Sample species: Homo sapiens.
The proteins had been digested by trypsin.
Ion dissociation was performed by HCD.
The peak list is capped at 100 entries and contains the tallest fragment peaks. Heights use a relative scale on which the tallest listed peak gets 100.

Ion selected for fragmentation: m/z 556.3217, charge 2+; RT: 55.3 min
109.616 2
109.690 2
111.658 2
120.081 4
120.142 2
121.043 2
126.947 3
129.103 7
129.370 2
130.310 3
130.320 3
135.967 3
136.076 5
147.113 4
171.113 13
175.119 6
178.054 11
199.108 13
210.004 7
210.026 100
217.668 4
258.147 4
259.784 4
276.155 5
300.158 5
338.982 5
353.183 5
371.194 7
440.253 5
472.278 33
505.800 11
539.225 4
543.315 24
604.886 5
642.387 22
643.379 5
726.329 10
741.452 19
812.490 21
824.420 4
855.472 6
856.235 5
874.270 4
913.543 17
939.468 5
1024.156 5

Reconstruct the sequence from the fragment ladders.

Charge 2+ and m/z 556.3217 put the neutral mass of the precursor at 1110.629 Da.

y-ion series, C-terminus onward, starting at 19.018 (water plus a proton):
y1 147.113: +128.095 = K
y2 276.155: +129.042 = E
y4 472.278: +196.123 = a gap, perhaps P + V
y5 543.315: +71.037 = A
y6 642.387: +99.072 = V
y7 741.452: +99.065 = V
y8 812.490: +71.038 = A
y9 913.543: +101.053 = T
From: last y ion; to: whole peptide (MH+); difference: 198.09 = a gap, perhaps P + T

b ladder as read from the N-terminus, with a proton (1.007) as the base:
b2 199.108: +198.101 = a gap, perhaps P + T
b3 300.158: +101.050 = T
b4 371.194: +71.036 = A

These singly charged ions give only part of the sequence: <gap 198.101>TAVVA<gap 196.123>EK.

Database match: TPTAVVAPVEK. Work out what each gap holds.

TP accounts for the 198.101 gap (calc. 198.100).
PV accounts for the 196.123 gap (calc. 196.121).
Calculated mass 1110.628 Da; observed 1110.629 Da.

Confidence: 0.99
Peak identities:
mz,ion
147.113,y1
276.155,y2
472.278,y4
543.315,y5
642.387,y6
741.452,y7
812.490,y8
913.543,y9
505.800,y10^2+
199.108,b2
300.158,b3
371.194,b4
129.103,y1-H2O
258.147,y2-H2O
353.183,b4-H2O
171.113,a2